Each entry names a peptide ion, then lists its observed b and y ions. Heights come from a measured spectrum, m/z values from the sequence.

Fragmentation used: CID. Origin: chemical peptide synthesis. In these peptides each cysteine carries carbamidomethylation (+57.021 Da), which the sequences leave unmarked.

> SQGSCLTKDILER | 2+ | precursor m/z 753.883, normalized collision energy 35
216.098	4	b2
273.119	4	b3
304.162	10	y2
360.151	3	b4
387.229	2	y6++
417.246	23	y3
431.708	1	b8++
489.221	3	b9++
494.295	3	y8++
520.182	5	b5
530.330	96	y4
574.311	19	y9++
602.306	2	b11++
617.827	30	y10++
633.266	6	b6
645.357	66	y5
646.337	99	y11++
666.827	4	b12++
710.367	31	y12++
734.314	7	b7
773.452	49	y6
862.409	7	b8
874.499	100	y7
977.436	54	b9
987.583	43	y8
1090.520	15	b10
1147.614	30	y9
1203.604	11	b11
1234.646	14	y10
1291.667	49	y11
1332.646	20	b12

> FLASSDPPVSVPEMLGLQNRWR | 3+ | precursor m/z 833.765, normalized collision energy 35
259.153	1	y3++
261.160	3	b2
316.175	1	y4++
332.197	2	b3
361.198	1	y2
380.204	1	y5++
419.229	2	b4
436.746	1	y6++
465.257	1	y7++
506.261	1	b5
517.299	1	y3
521.799	1	y8++
587.319	1	y9++
621.288	11	b6
631.342	1	y4
700.367	3	y11++
718.341	1	b7
749.901	1	y12++
759.401	1	y5
793.417	3	y13++
815.393	6	b8
872.485	1	y6
891.478	5	y15++
914.462	1	b9
929.506	1	y7
940.004	100	y16++
997.517	18	y17++
1001.494	1	b10
1041.033	15	y18++
1042.590	1	y8
1084.549	21	y19++
1100.562	1	b11
1120.068	31	y20++
1163.089	1	b21++
1173.631	1	y9
1197.615	1	b12
1302.674	1	y10
1326.658	1	b13
1399.726	1	y11
1457.698	1	b14
1570.782	1	b15

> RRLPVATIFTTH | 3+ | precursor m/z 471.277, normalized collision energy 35
156.077	52	y1
157.108	4	b2++
213.650	2	b3++
257.124	11	y2
262.177	1	b4++
309.666	1	y5++
311.711	2	b5++
313.210	1	b2
347.230	4	b6++
358.172	4	y3
360.190	1	y6++
397.753	6	b7++
426.294	3	b3
445.243	15	y8++
454.295	13	b8++
493.769	1	y9++
505.241	9	y4
523.346	1	b4
527.830	32	b9++
550.311	1	y10++
578.353	37	b10++
618.325	3	y5
622.415	1	b5
628.877	100	b11++
693.452	1	b6
719.372	2	y6
790.409	2	y7
794.500	1	b7
889.478	1	y8
907.584	1	b8
986.531	1	y9
1054.652	1	b9
1099.615	1	y10
1155.700	1	b10

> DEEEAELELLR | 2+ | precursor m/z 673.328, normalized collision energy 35
245.077	18	b2
288.203	52	y2
322.211	3	y5++
374.119	24	b3
401.287	71	y3
422.250	1	y7++
503.162	46	b4
530.330	85	y4
551.293	23	y9++
574.199	44	b5
615.814	9	y10++
643.414	100	y5
703.242	47	b6
772.456	86	y6
816.326	56	b7
843.493	88	y7
945.368	58	b8
972.536	51	y8
1058.452	67	b9
1101.579	35	y9
1171.536	92	b10

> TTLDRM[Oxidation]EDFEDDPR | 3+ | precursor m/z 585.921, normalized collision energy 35
175.119	2	y1
194.103	1	y3++
203.103	2	b2
272.172	48	y2
294.161	1	b5++
316.138	1	y5++
316.187	1	b3
387.199	1	y3
389.672	1	y6++
431.214	1	b4
432.200	1	b7++
447.185	1	y7++
489.713	5	b8++
502.226	5	y4
511.707	1	y8++
563.248	8	b9++
587.315	1	b5
627.769	11	b10++
631.268	6	y5
663.275	2	y10++
685.282	3	b11++
720.788	7	y11++
742.796	100	b12++
777.330	32	y12++
778.337	8	y6
791.322	1	b13++
827.854	1	y13++
863.393	1	b7
893.364	1	y7
978.420	4	b8
1022.406	1	y8
1125.488	2	b9
1169.442	1	y9
1254.531	1	b10
1325.543	1	y10

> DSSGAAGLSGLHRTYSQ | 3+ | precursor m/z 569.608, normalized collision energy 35
203.066	9	b2
234.108	1	y2
290.098	2	b3
347.120	1	b4
396.193	1	y6++
397.172	2	y3
418.157	9	b5
481.246	12	y8++
489.194	10	b6
498.219	1	y4
524.762	15	y9++
546.215	6	b7
581.304	9	y10++
605.302	2	b13++
609.815	55	y11++
645.333	60	y12++
654.321	4	y5
659.299	3	b8
680.852	30	y13++
709.363	98	y14++
737.358	5	b15++
746.332	5	b9
752.879	100	y15++
780.874	9	b16++
791.379	2	y6
796.395	2	y16++
803.353	1	b10
904.464	1	y7
916.437	1	b11
961.485	1	y8
1048.517	1	y9
1053.496	1	b12
1161.601	1	y10

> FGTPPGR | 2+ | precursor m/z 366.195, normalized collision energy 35
175.119	5	y1
205.097	12	b2
213.627	13	y4++
232.140	1	y2
264.150	33	y5++
306.145	80	b3
329.193	16	y3
426.246	100	y4
500.250	2	b5
527.294	17	y5
557.272	1	b6
584.315	6	y6

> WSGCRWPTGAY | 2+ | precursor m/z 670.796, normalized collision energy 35
253.118	7	y2
274.119	9	b2
310.140	8	y3
324.140	3	b5++
331.140	2	b3
411.187	10	y4
417.179	2	b6++
465.706	9	b7++
491.171	15	b4
508.240	51	y5
516.229	12	b8++
534.240	21	y9++
544.740	15	b9++
577.756	14	y10++
580.259	100	b10++
647.272	42	b5
694.320	13	y6
833.351	52	b6
850.421	16	y7
930.404	6	b7
1010.451	10	y8
1031.452	19	b8
1067.473	33	y9
1088.473	8	b9
1154.505	10	y10
1159.510	3	b10

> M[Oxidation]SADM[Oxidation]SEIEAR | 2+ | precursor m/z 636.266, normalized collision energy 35
235.075	35	b2
246.156	50	y2
306.112	21	b3
375.199	80	y3
421.139	25	b4
426.200	6	y7++
483.713	5	y8++
488.283	64	y4
519.232	10	y9++
568.174	18	b5
617.325	31	y5
655.206	3	b6
704.357	77	y6
784.249	15	b7
851.393	50	y7
897.333	24	b8
966.420	100	y8
1026.375	21	b9
1037.457	56	y9
1097.413	8	b10
1124.489	11	y10